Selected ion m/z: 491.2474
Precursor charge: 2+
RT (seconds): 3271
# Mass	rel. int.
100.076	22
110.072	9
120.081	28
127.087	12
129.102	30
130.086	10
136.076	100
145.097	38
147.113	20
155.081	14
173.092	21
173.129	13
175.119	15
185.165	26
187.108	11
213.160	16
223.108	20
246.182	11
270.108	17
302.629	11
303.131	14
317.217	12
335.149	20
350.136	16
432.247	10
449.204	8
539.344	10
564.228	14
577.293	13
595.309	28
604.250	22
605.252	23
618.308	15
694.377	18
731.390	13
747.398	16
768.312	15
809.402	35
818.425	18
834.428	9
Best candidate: YSLEENVK (99%)
PTMs: none
Calculated monoisotopic mass: 980.4815 Da
Bonds covered: 5 of 7
Protein match: Uncharacterized protein (DPMN_109812, A0A9D4KBR0)
Observed mass: 980.480 Da
Residues whose order the peaks leave open: E4-N6
Fragment annotation:
147.113 → y1
246.182 → y2
618.308 → y5
731.390 → y6
818.425 → y7
129.102 → y1-H2O
130.086 → y1-NH3
223.108 → a2
136.076 → imm(Y)

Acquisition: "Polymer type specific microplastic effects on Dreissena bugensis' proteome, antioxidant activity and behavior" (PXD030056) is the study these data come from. Sample source (organism): Dreissena rostriformis bugensis. Sample conditions: material: digestive gland. Proteolysis: trypsin. Recorded on Q Exactive HF-X.